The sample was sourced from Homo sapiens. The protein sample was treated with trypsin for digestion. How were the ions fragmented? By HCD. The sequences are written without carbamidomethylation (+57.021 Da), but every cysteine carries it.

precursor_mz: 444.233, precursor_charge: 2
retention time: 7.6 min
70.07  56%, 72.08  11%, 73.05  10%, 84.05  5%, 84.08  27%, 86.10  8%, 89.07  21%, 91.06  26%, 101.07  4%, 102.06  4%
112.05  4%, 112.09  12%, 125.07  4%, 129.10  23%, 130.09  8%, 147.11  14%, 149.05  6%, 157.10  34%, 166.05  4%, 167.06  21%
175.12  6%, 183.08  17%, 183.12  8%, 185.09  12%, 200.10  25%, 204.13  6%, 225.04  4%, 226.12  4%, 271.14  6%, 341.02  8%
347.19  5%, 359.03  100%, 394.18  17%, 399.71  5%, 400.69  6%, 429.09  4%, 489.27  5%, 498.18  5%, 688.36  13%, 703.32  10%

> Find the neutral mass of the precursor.
From (m/z − 1.00728) × 2 we get 886.451 Da.

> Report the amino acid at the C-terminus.
It is lysine (K).

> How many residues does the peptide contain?
The peptide is 9 residues long.

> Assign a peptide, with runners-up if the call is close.
#1 AQAQAAAEK | 0.99

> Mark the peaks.
immonium K-NH3 at 84.08; b2 at 200.10; y1-H2O at 129.10; b2-NH3 at 183.08; y1 at 147.11; y7 at 688.36; y1-NH3 at 130.09; b3 at 271.14; y3 at 347.19; y5 at 489.27; immonium E-H2O at 84.05; y8-H2O++ at 399.71; immonium Q at 101.07; immonium E at 102.06